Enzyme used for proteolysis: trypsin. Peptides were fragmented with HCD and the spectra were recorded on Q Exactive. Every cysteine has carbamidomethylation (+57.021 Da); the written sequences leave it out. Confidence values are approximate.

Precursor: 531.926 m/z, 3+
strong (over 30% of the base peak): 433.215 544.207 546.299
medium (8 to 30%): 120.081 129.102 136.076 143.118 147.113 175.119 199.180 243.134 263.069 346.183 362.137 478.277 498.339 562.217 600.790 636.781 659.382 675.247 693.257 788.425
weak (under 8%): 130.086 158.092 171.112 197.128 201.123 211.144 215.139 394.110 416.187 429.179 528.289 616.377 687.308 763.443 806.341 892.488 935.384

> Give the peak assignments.
433.215: y_4 | 546.299: y_5 | 544.207: b_5-H2O | 346.183: y_3 | 175.119: y_1 | 659.382: y_6 | 143.118: internal AV-CO | 263.069: internal M(+15.99)D | 675.247: b_6-H2O | 788.425: y_7 | 362.137: internal VM(+15.99)D | 562.217: b_5 | 243.134: internal LE | 693.257: b_6 | 394.110: internal M(+15.99)DM | 171.112: internal AV | 416.187: y_4-NH3 | 935.384: b_8 | 215.139: internal LE-CO | 158.092: y_1-NH3 | 201.123: internal LS | 806.341: b_7 | 429.179: b_4-H2O | 528.289: y_5-H2O

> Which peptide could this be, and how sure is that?
EAVM(+15.99)DMLELLSGNR (near certain, 99%)

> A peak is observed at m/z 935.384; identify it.
The ion at m/z 935.384 is b_8, corresponding to the first 8 residues (EAVMDMLE), charge 1+.

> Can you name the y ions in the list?
y1, y3, y4, y5, y6 and y7.

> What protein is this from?
EchE (COPRO5265_0933, B5Y915, Coprothermobacter proteolyticus), residues 131 to 144.